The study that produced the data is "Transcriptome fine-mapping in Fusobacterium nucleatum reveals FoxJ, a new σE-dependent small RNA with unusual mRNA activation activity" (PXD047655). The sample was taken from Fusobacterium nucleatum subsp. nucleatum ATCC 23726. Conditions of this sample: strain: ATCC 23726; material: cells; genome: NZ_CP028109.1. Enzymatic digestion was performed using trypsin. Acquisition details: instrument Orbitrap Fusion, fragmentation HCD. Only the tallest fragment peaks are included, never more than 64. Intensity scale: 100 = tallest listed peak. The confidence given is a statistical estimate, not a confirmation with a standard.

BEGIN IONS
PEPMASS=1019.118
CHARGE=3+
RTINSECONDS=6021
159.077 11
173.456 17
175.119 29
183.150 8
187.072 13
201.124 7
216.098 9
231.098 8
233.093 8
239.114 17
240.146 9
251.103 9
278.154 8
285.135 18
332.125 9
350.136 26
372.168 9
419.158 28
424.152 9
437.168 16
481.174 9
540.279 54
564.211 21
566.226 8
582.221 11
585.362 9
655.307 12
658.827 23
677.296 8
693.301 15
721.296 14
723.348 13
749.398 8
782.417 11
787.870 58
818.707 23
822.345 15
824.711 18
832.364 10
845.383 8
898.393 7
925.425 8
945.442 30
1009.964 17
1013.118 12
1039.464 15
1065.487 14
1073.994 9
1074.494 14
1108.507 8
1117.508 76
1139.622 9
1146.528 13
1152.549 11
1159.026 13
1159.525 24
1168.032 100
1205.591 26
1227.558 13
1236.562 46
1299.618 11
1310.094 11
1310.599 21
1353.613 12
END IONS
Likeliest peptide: DAYSFHTSQESLDEEFLNMRDTYTR
Confidence: very high, 99%
Elemental formula: C131H191N35O48S | Calculated mass: 3054.3301 Da | Explained intensity: 79% | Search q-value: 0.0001 | Source protein: Proline--tRNA ligase (proS, Q8RIE2) | Taxon: Fusobacterium nucleatum | Neutral mass: 3054.332 Da | Order not fixed by the main ion series: D1-A2, S11-L12, F16-R20, T22-T24
Ion assignments:
| m/z | ion |
|---|---|
| 175.119 | y1 |
| 540.279 | y4 |
| 655.307 | y5 |
| 658.827 | y10++ |
| 723.348 | y11++ |
| 787.870 | y12++ |
| 845.383 | y13++ |
| 945.442 | y15++ |
| 1009.964 | y16++ |
| 1073.994 | y17++ |
| 1117.508 | y18++ |
| 1168.032 | y19++ |
| 1236.562 | y20++ |
| 1310.094 | y21++ |
| 1353.613 | y22++ |
| 187.072 | b2 |
| 350.136 | b3 |
| 437.168 | b4 |
| 721.296 | b6 |
| 822.345 | b7 |
| 925.425 | y7-NH3 |
| 1039.464 | y8-NH3 |
| 1152.549 | y9-NH3 |
| 1299.618 | y10-NH3 |
| 1065.487 | y17-NH3++ |
| 1108.507 | y18-H2O++ |
| 1159.026 | y19-H2O++ |
| 1159.525 | y19-NH3++ |
| 1227.558 | y20-H2O++ |
| 332.125 | b3-H2O |
| 419.158 | b4-H2O |
| 566.226 | b5-H2O |
| 159.077 | a2 |
| 693.301 | a6 |
| 1013.118 | precursor-H2O+++ |
| 201.124 | int. SL |
| 216.098 | int. SQ |
| 233.093 | int. YS-H2O |
| 239.114 | int. HT |
| 251.103 | int. YS |
| 285.135 | int. FH |
| 372.168 | int. SFH |
| 1074.494 | y17++ 13C |
| 1310.599 | y21++ 13C |